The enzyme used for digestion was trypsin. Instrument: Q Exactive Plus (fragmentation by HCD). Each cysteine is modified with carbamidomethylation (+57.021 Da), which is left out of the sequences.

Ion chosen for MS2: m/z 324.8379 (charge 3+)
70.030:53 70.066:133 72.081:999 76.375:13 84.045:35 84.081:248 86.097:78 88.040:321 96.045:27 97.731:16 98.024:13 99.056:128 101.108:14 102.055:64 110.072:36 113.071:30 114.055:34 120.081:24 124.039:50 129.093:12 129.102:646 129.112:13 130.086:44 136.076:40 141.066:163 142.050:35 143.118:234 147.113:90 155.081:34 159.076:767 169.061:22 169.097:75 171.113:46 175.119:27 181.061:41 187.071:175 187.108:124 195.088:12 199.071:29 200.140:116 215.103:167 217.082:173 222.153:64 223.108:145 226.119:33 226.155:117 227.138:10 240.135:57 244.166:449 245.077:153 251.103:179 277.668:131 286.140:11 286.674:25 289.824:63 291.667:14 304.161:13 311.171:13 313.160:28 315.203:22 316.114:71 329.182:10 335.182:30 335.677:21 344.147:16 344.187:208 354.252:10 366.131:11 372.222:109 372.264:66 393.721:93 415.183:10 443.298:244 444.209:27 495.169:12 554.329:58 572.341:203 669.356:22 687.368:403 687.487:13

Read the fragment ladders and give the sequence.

The precursor at m/z 324.8379 with charge 3+ has a neutral mass of 971.492 Da.

In the y series, reading runs from the C-terminus and begins at water plus a proton (19.018):
y1 147.113: +128.095 = K
y2 244.166: +97.053 = P
y3 372.264: +128.098 = K
y4 443.298: +71.034 = A
y5 572.341: +129.043 = E
y6 687.368: +115.027 = D
MH+ - last y ion: 285.13 = a gap that fits E + R, or V + W (order open)

Series: b; read from: N-terminus; start: a proton (1.007):
b ion 187.071: +186.064 = a gap that fits W, or A + D, or E + G (order open)
b ion 286.140: +99.069 = V

Putting the steps together: [gap 186.064]VDEAKPK. This is not a full sequence.

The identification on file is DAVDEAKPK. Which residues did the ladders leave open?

186.064 = DA (calculated 186.064)
The whole peptide comes to 971.492 Da, against 971.492 measured.

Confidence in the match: confident, 99%
Labelled peaks: P immonium = 70.066 | V immonium = 72.081 | E-H2O immonium = 84.045 | K-NH3 immonium = 84.081 | a1 = 88.040 | K immonium = 101.108 | E immonium = 102.055 | y1-H2O = 129.102 | y1-NH3 = 130.086 | internal AV-CO = 143.118 | y1 = 147.113 | a2 = 159.076 | b2-H2O = 169.061 | internal AV = 171.113 | b2 = 187.071 | internal VD-CO = 187.108 | internal AK = 200.140 | internal VD = 215.103 | internal DE-CO = 217.082 | y4^2+ = 222.153 | y2-H2O = 226.155 | y2-NH3 = 227.138 | y2 = 244.166 | internal DE = 245.077 | y5-H2O^2+ = 277.668 | b3 = 286.140 | y5^2+ = 286.674 | internal EAK-H2O = 311.171 | internal DEA = 316.114 | internal EAK = 329.182 | y6-H2O^2+ = 335.182 | y6-NH3^2+ = 335.677 | internal VDE = 344.147 | y6^2+ = 344.187 | y3-H2O = 354.252 | y3 = 372.264 | y7^2+ = 393.721 | internal AVDE = 415.183 | y4 = 443.298 | internal DEAK = 444.209 | y5-H2O = 554.329 | y5 = 572.341 | y6-H2O = 669.356 | y6 = 687.368